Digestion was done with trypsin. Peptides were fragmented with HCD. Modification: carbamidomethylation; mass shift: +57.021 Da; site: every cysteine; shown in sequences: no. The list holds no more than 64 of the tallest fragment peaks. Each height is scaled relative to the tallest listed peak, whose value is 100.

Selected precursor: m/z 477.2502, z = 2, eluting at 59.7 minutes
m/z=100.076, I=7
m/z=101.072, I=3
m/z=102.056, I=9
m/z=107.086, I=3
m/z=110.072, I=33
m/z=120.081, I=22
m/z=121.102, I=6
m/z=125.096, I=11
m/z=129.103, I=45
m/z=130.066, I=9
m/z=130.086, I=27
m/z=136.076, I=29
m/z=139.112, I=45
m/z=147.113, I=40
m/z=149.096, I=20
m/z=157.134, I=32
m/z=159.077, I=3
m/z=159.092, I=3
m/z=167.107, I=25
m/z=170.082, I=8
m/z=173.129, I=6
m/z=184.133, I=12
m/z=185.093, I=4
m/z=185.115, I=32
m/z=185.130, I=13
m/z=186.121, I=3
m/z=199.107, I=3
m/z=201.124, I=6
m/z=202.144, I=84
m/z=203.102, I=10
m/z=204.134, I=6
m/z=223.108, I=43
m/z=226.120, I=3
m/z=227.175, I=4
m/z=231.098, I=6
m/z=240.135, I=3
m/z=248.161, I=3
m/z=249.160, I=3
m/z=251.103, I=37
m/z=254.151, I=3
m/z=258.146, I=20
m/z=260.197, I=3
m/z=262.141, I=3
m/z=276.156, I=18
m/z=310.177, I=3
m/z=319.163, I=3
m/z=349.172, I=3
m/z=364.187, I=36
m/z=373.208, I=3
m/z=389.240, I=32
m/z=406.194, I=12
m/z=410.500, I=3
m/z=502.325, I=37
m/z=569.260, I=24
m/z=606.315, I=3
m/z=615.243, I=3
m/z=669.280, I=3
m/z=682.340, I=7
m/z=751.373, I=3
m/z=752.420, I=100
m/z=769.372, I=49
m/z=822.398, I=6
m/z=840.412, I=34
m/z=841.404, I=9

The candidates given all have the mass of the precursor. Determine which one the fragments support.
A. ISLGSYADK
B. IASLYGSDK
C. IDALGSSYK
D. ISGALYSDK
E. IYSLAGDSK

The peptide is IASLYGSDK (B).

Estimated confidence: 99%
Ions assigned: 129.103 = y1-H2O, 130.086 = y1-NH3, 136.076 = imm Y, 147.113 = y1, 157.134 = a2, 185.130 = b2, 254.151 = b3-H2O, 262.141 = y2, 349.172 = y3, 364.187 = internal SLY, 406.194 = y4, 569.260 = y5, 682.340 = y6, 751.373 = y7-H2O, 769.372 = y7, 822.398 = y8-H2O, 840.412 = y8